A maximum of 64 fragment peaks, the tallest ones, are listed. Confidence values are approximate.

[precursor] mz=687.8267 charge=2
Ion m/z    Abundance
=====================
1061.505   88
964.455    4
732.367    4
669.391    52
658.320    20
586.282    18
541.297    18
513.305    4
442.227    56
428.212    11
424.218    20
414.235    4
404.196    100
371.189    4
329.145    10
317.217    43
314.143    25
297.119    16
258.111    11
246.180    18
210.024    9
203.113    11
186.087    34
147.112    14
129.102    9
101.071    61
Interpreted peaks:
mz,ion
147.112,y1
404.196,y3
732.367,y6
964.455,y8
1061.505,y9
186.087,b2
314.143,b3
129.102,y1-H2O
586.282,y10-H2O++
297.119,b3-NH3
658.320,internal PTMTNI
101.071,imm. Q
Assignment: ANQPTMTNIPC[+57.0215]K
Confidence: 0.99
Lower-ranked matches: none close
Mods: carbamidomethylation on C11 | Molecular formula: C56H95N17O19S2 | Monoisotopic mass: 1373.6432 Da | Source protein: DNA topoisomerase 1 (topA, Q88KZ9) | Taxon: Pseudomonas putida

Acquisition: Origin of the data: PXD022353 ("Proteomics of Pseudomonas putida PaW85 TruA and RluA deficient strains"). Organism(s): Pseudomonas putida KT2440. Recorded for this sample: strain: PaW85 (KT2440 isogenic); material: whole cells; genotype: rluA deletion; medium: M9 glucose + casamino acids; time: mid-log phase. Peptides were generated by digestion with trypsin. Measured on LTQ Orbitrap XL.